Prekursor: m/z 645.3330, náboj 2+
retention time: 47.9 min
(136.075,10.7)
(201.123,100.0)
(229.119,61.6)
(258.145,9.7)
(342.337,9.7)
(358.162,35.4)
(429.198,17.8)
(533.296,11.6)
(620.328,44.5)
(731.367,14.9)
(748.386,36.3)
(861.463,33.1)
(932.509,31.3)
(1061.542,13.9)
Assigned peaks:
201.123,a2+
229.119,b2+
258.145,y2-H2O+
358.162,b3+
429.198,b4+
533.296,y5+
620.328,y6+
731.367,y7-NH3+
748.386,y7+
861.463,y8+
932.509,y9+
1061.542,y10+
Assignment: DLEALQSSGLEK, probability 99%
PTMs: none; Theoretical neutral mass: 1288.6511 Da; Mass error: +0.3 ppm; Bond coverage: 6 of 11; Residues whose order the peaks leave open: D1-L2, S8-K12

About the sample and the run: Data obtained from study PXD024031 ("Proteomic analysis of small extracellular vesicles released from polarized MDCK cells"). Organism(s): Canis lupus familiaris. Sample conditions: strain: MDCK; material: small extracellular vesicles (100,000 g pellet) from conditioned medium; medium: culture medium without fetal bovine serum. The protein sample was treated with trypsin for digestion. MS/MS acquired on Q Exactive.